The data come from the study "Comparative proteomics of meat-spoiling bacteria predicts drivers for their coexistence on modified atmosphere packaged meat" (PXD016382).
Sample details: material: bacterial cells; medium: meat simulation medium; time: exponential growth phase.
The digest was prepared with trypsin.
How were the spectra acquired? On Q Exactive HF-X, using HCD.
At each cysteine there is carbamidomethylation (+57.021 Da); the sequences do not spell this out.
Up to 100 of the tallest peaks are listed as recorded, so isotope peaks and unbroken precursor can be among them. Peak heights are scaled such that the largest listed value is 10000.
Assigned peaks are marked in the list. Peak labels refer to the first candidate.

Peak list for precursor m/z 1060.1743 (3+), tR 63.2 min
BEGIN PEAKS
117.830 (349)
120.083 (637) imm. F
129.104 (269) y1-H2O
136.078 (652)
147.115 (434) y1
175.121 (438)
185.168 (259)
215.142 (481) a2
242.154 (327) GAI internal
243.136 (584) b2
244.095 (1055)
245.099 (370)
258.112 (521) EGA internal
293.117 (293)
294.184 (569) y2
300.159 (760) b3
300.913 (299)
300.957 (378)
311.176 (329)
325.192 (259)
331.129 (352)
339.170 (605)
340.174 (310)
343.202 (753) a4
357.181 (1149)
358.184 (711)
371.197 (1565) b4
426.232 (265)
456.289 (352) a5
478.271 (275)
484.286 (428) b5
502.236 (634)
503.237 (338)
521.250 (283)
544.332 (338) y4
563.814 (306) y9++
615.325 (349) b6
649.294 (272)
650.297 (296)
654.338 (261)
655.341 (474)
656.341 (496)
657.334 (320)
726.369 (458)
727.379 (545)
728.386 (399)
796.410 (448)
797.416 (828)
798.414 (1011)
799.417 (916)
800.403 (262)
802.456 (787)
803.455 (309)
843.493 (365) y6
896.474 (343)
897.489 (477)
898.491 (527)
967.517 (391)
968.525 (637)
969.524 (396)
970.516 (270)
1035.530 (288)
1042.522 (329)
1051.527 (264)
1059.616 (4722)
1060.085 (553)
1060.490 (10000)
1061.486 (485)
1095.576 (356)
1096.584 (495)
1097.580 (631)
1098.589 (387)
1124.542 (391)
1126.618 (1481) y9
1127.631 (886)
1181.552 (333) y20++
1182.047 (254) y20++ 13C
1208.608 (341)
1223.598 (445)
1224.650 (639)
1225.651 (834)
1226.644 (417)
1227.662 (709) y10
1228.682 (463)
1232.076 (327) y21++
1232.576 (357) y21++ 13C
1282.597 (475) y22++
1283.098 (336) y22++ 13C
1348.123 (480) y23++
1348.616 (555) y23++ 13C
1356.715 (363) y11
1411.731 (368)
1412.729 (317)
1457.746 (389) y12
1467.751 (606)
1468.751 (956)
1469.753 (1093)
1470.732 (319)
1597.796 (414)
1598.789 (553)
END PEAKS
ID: IEGAIMTTN(deam)GEDQCSLTETPADWLHIFK (0.95)
Mods: deamidation on N9; Formula: C138H212N34O48S2; Calculated monoisotopic mass: 3177.4635 Da; Error: +11.8 ppm; Protein's organism: Carnobacterium maltaromaticum; Measured neutral mass: 3177.501 Da; Order taken from the database: I1-E2, N9-L16, P20-D22, W23-L24, H25-I26